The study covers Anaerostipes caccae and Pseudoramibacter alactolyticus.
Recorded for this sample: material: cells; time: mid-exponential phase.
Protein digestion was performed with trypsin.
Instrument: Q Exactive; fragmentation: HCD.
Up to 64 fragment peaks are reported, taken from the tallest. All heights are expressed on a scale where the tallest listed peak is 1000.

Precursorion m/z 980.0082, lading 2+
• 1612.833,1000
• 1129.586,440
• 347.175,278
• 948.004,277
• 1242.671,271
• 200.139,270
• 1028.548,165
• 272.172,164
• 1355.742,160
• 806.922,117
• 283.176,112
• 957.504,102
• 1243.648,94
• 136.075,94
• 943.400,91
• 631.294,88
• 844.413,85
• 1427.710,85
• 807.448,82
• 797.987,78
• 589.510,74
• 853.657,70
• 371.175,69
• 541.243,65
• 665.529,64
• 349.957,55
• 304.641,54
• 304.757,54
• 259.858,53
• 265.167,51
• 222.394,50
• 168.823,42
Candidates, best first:
  AKM(ox)PC(cam)LITALSELNEPR (confidence 0.99)
Share of listed intensity explained: 70%
From protein: Electron transfer flavoprotein small subunit (ANACAC_00252, B0M9N0)
Position in protein: 168-184
Measured neutral mass: 1958.002 Da
Stretches of unproven order: A1-K2, P4-C5, T8-A9, S11-E15, P16-R17
Peak identities: {"y_2+": 272.172, "y_7+": 844.413, "y_8+": 957.504, "y_10+": 1129.586, "y_11+": 1242.671, "y_12+": 1355.742, "y_14+": 1612.833, "y_14++": 806.922, "b_2+": 200.139, "b_3+": 347.175, "b_3-CH4SO+": 283.176, "p-CH4SO++": 948.004, "internal PC(cam)L": 371.175}